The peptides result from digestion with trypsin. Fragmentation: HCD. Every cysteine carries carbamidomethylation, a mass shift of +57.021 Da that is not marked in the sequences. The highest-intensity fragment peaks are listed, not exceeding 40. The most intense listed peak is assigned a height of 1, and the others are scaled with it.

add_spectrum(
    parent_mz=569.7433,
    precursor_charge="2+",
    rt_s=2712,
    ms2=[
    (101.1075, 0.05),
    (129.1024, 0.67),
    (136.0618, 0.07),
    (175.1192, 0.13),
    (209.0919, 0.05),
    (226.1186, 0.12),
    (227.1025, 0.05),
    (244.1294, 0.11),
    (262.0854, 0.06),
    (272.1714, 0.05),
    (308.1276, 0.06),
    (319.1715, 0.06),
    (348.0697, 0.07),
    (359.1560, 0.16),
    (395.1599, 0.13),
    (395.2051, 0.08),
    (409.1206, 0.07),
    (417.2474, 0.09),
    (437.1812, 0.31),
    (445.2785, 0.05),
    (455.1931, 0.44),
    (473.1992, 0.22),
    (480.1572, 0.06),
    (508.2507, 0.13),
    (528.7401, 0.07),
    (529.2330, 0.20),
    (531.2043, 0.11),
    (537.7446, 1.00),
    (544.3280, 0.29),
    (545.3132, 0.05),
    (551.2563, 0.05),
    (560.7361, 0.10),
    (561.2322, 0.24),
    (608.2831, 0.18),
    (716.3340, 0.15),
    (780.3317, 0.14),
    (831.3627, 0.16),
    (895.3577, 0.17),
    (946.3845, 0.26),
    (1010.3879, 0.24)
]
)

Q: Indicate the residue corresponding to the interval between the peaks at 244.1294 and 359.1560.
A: The gap is 115.0266, which matches aspartate (D), residue mass 115.0269.

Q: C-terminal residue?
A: It is arginine (R).

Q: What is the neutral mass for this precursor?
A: The expression (m/z − 1.00728) × 2 evaluates to 1137.472 Da.

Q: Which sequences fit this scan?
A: KDDGDAAM[Oxidation]GSR (0.99)

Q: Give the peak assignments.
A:
175.1192	y1+
319.1715	y3+
608.2831	y6+
780.3317	y8+
895.3577	y9+
1010.3879	y10+
244.1294	b2+
359.1560	b3+
531.2043	b5+
716.3340	y8-CH4SO+
831.3627	y9-CH4SO+
946.3845	y10-CH4SO+
226.1186	b2-H2O+
227.1025	b2-NH3+
101.1075	a1+
537.7446	precursor-CH4SO++
560.7361	precursor-H2O++
561.2322	precursor-NH3++

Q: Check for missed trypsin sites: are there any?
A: Cleavage was missed after K1, for a total of 1.

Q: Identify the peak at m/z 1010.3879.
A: At m/z 1010.3879: y10+, corresponding to the last 10 residues (DDGDAAMGSR), charge 1+.